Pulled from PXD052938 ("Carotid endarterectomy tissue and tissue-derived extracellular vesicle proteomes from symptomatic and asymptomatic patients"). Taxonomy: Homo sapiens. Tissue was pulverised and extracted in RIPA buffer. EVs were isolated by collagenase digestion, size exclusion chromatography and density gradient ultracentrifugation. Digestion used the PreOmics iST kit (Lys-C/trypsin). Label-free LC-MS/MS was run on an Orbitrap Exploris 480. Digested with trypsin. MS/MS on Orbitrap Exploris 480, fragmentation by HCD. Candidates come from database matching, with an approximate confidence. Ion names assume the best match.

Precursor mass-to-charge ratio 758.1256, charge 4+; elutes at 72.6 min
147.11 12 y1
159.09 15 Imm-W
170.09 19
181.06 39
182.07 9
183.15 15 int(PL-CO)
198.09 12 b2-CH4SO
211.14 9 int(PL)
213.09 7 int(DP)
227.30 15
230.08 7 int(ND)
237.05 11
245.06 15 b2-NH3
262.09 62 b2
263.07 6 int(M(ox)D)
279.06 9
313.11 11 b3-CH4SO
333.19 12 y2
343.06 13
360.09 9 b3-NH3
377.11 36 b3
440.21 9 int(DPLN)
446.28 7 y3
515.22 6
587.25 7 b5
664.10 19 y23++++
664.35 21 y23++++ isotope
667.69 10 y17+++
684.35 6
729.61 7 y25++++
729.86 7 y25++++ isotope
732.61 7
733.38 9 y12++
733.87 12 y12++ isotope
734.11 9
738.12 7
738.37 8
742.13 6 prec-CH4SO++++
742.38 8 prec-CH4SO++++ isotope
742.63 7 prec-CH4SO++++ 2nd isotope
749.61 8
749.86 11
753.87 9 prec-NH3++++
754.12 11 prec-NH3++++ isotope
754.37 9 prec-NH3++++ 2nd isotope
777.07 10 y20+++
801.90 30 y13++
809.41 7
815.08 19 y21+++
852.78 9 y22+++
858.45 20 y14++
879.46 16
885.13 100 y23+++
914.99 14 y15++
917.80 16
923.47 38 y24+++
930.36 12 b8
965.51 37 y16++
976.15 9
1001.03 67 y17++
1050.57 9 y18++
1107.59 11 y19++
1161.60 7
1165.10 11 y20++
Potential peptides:
1. NM(ox)DPLNDNVATLLHQSSDRFVAELWK [0.99]
Chemical formula: C132H205N37O43S | Calculated monoisotopic mass: 3028.4713 Da | Precursor error: +0.7 ppm | Intensity explained: 77% | Cleavages seen: 17 of 25 | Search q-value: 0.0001 | From protein: Myosin-10 (MYH10, P35580)